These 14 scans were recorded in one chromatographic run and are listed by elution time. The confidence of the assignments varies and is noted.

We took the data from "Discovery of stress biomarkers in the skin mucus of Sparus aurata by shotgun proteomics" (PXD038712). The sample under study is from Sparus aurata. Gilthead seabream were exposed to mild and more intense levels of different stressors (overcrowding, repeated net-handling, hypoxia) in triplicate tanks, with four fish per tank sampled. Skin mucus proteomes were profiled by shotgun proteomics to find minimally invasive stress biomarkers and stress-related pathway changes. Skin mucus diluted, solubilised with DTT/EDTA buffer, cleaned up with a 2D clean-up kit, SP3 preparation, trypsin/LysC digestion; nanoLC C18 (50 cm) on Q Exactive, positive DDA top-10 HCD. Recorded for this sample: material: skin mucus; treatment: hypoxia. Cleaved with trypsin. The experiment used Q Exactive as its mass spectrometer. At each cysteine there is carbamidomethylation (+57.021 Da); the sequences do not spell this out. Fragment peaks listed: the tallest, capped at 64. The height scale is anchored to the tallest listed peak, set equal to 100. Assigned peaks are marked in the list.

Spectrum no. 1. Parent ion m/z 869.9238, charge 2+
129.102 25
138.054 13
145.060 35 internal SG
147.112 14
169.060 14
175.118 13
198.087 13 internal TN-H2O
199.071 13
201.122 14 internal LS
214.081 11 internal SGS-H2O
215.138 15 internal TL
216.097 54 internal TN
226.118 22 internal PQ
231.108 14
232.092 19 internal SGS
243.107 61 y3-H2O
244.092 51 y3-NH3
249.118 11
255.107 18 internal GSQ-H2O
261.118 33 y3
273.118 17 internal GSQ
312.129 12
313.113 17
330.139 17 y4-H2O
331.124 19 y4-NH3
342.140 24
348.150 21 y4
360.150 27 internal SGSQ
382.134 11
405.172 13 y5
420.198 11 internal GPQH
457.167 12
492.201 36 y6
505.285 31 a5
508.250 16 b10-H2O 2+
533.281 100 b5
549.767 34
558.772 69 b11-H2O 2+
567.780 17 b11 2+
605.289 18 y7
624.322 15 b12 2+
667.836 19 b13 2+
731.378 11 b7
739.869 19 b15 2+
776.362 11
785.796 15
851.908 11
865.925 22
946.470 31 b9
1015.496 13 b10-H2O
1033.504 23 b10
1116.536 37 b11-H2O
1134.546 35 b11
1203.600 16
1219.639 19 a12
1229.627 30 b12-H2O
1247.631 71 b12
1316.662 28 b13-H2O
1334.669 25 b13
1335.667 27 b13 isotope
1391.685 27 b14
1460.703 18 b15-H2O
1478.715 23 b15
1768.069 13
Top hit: IGPQHPTTNSTLSGSQGG
Confidence: 99%
Elemental formula: C71H115N23O28
Monoisotopic mass: 1737.8282 Da
Backbone bonds with an ion: 9 of 17
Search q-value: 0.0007
Order taken from the database: I1-H5, P6-T7, T8-N9, Q16-G18

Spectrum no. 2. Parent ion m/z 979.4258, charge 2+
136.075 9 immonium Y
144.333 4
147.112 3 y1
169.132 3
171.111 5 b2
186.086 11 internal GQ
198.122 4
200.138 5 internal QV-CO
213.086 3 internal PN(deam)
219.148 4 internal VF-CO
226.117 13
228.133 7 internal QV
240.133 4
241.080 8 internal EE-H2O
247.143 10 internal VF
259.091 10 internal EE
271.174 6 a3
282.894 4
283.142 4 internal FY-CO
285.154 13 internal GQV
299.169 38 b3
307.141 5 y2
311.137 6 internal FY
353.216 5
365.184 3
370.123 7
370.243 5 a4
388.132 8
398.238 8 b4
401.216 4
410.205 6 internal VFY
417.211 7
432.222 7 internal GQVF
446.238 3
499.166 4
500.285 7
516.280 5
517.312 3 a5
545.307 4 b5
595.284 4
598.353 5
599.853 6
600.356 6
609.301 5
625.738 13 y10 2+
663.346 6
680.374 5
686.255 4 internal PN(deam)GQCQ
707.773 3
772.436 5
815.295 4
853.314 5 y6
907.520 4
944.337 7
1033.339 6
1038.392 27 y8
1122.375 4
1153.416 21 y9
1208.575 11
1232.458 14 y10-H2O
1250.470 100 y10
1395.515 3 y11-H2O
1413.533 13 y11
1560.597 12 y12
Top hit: IGQVFYPN(deam)GQCQEECK
Confidence: 99%
Elemental formula: C83H124N22O29S2
Monoisotopic mass: 1956.8346 Da
Backbone bonds with an ion: 10 of 15
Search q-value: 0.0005
Order taken from the database: I1-G2, G9-Q10, C11-E14

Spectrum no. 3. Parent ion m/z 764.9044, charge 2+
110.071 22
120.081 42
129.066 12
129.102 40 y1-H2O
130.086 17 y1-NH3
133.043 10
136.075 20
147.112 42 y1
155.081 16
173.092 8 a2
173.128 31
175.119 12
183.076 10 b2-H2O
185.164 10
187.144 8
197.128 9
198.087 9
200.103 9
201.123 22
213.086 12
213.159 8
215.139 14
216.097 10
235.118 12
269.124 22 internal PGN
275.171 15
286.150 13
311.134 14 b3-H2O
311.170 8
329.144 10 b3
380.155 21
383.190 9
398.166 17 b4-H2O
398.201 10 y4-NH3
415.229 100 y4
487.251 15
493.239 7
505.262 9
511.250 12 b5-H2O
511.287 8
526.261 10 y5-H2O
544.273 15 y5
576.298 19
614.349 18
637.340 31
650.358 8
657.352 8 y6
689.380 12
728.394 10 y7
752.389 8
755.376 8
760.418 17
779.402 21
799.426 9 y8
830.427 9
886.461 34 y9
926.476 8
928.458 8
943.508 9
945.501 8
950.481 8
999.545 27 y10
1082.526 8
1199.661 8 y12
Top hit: EAQSLISAAIEPGNK isolated at M+1
Confidence: 99%
Elemental formula: C65H110N18O24
Monoisotopic mass: 1526.7940 Da
Backbone bonds with an ion: 9 of 14
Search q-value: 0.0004
Order taken from the database: E1-Q3, S4-L5, P12-N14

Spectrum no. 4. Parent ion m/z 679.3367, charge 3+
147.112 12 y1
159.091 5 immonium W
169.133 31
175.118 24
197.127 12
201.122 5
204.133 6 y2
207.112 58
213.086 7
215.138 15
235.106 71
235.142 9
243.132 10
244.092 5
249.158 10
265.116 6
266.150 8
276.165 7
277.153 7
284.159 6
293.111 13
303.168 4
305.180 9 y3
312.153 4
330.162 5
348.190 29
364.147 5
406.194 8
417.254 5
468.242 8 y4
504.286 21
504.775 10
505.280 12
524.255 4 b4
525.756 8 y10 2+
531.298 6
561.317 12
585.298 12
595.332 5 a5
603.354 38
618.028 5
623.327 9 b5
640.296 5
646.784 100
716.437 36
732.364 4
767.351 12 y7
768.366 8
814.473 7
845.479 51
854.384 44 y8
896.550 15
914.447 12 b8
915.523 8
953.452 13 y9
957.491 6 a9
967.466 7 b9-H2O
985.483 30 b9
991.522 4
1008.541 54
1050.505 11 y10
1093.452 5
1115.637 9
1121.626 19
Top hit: LWSHVYAGAPVSSPDYTGK isolated at M+1
Confidence: 99%
Elemental formula: C94H135N23O28
Monoisotopic mass: 2033.9847 Da
Backbone bonds with an ion: 11 of 18
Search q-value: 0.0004
Order taken from the database: L1-H4, Y6-G8, S13-D15

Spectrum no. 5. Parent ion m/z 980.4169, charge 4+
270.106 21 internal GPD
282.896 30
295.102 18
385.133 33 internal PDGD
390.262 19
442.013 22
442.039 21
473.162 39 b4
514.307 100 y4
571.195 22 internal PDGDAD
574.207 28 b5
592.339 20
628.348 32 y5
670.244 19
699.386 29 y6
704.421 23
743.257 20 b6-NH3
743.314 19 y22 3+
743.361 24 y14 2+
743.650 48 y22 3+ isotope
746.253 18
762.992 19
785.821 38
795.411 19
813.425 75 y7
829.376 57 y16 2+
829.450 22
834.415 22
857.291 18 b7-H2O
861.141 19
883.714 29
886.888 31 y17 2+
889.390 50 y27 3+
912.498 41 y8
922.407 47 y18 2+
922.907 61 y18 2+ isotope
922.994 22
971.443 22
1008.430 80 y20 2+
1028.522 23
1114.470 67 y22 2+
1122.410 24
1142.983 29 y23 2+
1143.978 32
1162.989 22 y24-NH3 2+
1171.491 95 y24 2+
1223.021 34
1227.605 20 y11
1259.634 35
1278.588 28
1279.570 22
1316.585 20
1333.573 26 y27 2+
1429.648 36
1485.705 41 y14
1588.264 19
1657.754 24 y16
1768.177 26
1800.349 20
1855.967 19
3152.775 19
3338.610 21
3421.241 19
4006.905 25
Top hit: NDQDTWDYTNPNLGGPDGDADGN(deam)GSNAEDVNANPNKR
Confidence: 85%
Elemental formula: C158H232N50O68
Monoisotopic mass: 3917.6233 Da
Backbone bonds with an ion: 17 of 36
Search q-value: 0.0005
Order taken from the database: N1-D4, W6-N10, P11-L13, P16-D17, G18-D19, G22-N23, G24-N26, A27-D29, P34-R37

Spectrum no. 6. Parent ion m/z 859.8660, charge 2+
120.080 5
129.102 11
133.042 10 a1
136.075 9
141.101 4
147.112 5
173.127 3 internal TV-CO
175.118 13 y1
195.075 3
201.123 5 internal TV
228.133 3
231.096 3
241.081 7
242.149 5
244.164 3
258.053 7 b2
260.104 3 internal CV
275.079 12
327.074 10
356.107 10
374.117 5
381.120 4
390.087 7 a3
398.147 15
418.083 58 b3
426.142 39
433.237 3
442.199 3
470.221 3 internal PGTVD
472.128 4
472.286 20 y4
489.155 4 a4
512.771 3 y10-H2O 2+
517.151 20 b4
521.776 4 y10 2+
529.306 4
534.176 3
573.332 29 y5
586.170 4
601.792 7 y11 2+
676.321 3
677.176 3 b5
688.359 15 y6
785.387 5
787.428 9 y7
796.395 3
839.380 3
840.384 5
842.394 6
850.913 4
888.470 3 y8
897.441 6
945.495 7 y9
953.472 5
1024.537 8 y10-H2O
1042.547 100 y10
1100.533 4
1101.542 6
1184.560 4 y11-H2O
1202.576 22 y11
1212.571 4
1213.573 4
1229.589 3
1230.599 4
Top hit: CN(-nh3)CVCPGTVDTPSLR
Confidence: 75%

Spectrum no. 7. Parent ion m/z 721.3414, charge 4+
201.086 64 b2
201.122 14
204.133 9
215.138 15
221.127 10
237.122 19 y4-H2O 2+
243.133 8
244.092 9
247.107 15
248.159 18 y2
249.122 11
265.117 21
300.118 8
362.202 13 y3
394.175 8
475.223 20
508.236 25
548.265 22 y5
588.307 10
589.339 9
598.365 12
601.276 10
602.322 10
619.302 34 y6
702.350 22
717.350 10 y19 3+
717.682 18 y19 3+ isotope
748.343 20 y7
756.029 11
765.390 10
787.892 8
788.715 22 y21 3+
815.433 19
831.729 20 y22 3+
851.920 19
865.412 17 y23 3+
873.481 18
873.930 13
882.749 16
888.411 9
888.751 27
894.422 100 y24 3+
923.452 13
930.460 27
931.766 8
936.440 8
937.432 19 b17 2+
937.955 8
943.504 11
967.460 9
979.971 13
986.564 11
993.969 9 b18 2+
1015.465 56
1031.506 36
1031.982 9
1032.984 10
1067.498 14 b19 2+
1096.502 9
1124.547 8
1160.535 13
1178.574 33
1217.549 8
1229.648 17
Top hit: AESTEVDNDLARRDAETLFEAGENTK isolated at M+1
Confidence: 90%
Elemental formula: C118H189N35O49
Monoisotopic mass: 2880.3373 Da
Backbone bonds with an ion: 12 of 25
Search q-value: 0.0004
Order taken from the database: A1-E2, V6-D7, N8-T17, G22-E23, T25-K26

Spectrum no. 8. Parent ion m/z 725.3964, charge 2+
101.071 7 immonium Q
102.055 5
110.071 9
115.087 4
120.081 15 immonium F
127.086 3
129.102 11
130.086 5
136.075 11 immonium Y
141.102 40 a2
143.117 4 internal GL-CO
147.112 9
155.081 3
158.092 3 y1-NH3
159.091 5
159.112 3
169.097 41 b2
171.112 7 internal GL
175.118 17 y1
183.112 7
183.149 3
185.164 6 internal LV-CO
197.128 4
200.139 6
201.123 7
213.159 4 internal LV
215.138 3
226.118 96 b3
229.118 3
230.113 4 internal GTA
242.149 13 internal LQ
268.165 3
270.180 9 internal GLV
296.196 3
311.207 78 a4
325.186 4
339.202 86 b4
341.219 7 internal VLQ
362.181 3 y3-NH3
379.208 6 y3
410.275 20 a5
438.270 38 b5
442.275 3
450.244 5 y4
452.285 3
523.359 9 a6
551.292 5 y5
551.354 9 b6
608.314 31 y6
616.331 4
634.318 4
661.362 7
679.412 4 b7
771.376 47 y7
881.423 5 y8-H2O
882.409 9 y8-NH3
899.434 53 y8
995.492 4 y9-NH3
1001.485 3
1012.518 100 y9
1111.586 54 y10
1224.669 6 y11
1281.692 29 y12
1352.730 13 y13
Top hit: PAGLVLQYGTAGFR
Confidence: 99%
Elemental formula: C67H104N18O18
Monoisotopic mass: 1448.7776 Da
Backbone bonds with an ion: 12 of 13
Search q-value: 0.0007
Order taken from the database: G12-F13

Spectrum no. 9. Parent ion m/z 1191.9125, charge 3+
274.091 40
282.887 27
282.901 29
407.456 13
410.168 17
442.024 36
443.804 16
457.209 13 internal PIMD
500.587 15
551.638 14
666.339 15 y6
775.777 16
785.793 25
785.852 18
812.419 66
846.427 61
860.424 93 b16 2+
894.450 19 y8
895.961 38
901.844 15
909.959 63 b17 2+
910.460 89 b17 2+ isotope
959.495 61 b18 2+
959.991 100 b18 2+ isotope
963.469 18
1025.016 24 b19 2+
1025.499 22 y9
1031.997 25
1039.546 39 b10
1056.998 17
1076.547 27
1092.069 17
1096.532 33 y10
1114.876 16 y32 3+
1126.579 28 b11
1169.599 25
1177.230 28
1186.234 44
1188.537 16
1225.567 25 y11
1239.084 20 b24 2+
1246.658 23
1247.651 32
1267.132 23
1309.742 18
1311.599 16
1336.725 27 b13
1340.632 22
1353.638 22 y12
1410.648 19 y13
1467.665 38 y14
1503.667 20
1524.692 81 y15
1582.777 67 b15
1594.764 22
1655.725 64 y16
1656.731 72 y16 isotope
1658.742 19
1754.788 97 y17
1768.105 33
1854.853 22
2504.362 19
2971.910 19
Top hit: TERPVNSAAISPIMDHVVMGGGQEAMEVTTTSTR isolated at M+1
Confidence: 90%
Elemental formula: C147H246N44O53S3
Monoisotopic mass: 3571.7069 Da
Backbone bonds with an ion: 17 of 33
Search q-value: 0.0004
Order taken from the database: T1-E2, R3-I10, P12-I13, M14-D15, E27-V28, T29-R34

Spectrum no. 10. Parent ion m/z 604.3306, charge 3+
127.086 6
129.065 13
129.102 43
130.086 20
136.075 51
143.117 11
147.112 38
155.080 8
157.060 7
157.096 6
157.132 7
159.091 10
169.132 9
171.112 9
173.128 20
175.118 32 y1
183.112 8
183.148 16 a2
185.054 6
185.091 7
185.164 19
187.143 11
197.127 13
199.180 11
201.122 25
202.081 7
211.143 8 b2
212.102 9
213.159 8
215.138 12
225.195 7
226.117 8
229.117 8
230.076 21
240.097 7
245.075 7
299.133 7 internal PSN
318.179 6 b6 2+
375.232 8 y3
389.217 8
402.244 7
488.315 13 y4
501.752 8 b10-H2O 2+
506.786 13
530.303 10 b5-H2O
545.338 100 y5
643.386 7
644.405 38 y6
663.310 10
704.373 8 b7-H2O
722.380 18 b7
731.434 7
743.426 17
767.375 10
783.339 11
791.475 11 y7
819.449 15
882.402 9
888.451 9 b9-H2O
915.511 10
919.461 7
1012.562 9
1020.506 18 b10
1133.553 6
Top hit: PLLHSSSPSNFVGLLSR
Confidence: 99%
Elemental formula: C81H131N23O24
Monoisotopic mass: 1809.9737 Da
Backbone bonds with an ion: 9 of 16
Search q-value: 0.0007
Order taken from the database: P1-L2, L3-S6, P8-N10, L15-S16

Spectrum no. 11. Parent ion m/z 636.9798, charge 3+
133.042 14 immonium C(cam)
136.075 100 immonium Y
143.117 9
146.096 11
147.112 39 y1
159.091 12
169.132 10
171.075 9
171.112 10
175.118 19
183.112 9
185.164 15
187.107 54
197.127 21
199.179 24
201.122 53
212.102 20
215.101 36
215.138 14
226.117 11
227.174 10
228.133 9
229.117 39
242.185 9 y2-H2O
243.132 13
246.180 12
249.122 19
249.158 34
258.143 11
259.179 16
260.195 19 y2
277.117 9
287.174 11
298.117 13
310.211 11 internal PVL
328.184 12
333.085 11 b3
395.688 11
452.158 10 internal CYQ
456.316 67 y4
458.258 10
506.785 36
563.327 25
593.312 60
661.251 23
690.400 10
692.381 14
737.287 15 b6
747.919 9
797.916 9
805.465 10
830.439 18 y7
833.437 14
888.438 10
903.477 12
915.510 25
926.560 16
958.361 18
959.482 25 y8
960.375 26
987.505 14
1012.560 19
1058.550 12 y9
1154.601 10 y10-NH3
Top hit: GDCYQILVEDCVPVLK isolated at M+1
Confidence: 99%
Elemental formula: C83H134N20O27S2
Monoisotopic mass: 1906.9169 Da
Backbone bonds with an ion: 8 of 15
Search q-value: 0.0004
Order taken from the database: G1-C3, Y4-I6, D10-V12, P13-V14

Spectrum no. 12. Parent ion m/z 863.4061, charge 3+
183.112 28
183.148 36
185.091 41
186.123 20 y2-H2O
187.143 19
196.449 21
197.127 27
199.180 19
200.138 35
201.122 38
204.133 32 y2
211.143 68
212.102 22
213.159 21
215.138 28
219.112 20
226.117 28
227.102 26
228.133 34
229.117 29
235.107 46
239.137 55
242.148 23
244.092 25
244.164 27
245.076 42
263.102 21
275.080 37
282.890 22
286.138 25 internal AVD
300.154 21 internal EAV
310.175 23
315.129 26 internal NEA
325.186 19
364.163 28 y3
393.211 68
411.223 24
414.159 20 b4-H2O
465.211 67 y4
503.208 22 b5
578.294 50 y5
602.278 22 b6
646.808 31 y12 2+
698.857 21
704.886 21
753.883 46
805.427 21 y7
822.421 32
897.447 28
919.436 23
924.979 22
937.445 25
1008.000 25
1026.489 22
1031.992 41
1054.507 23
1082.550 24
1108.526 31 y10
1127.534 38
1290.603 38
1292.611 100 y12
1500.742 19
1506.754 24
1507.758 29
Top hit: STNEAVFAVDFNPSDSTNIITCGK isolated at M+1
Confidence: 90%
Elemental formula: C110H171N29O41S
Monoisotopic mass: 2586.1908 Da
Backbone bonds with an ion: 9 of 23
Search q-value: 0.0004
Order taken from the database: S1-A5, F7-N12, P13-S14, D15-T17, N18-I19, G23-K24

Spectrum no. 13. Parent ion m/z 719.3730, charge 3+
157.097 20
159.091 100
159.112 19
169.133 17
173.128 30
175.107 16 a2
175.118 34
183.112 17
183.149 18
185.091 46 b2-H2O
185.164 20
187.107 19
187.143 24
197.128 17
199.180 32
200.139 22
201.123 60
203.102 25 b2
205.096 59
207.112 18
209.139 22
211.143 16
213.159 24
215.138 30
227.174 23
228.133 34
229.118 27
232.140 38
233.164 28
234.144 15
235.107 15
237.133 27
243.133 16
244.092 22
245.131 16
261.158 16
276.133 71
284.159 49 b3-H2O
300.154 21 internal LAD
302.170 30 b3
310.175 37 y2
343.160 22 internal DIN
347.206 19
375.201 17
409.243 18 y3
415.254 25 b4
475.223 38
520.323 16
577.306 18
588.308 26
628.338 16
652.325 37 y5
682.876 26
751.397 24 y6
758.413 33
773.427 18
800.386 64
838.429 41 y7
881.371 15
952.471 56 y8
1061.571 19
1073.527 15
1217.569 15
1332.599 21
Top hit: TTVLLADINDFNSVNEVYK isolated at M+1
Confidence: 98%
Elemental formula: C96H151N23O33
Monoisotopic mass: 2154.0845 Da
Backbone bonds with an ion: 9 of 18
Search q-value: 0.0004
Order taken from the database: L5-F11, N15-E16, Y18-K19

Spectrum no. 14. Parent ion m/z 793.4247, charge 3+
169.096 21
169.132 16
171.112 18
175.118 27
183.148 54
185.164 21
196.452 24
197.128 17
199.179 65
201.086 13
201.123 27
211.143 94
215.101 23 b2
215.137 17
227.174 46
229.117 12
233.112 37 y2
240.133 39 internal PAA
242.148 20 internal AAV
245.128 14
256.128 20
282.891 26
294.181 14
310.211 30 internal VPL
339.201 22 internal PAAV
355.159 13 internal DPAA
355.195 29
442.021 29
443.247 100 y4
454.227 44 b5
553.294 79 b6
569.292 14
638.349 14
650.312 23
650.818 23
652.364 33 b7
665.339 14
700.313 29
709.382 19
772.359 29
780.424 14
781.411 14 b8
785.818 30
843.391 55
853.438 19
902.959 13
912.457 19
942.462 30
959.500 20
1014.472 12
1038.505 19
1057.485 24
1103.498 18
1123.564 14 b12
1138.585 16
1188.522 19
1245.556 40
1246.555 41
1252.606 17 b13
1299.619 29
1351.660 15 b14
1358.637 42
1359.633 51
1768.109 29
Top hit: VDPAAVVEAAAEEVLVTATVPLVD
Confidence: 90%
Elemental formula: C106H176N24O37
Monoisotopic mass: 2377.2628 Da
Backbone bonds with an ion: 10 of 23
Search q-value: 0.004
Order taken from the database: V1-D2, P3-A5, A9-E12, L15-V20, P21-L22, V23-D24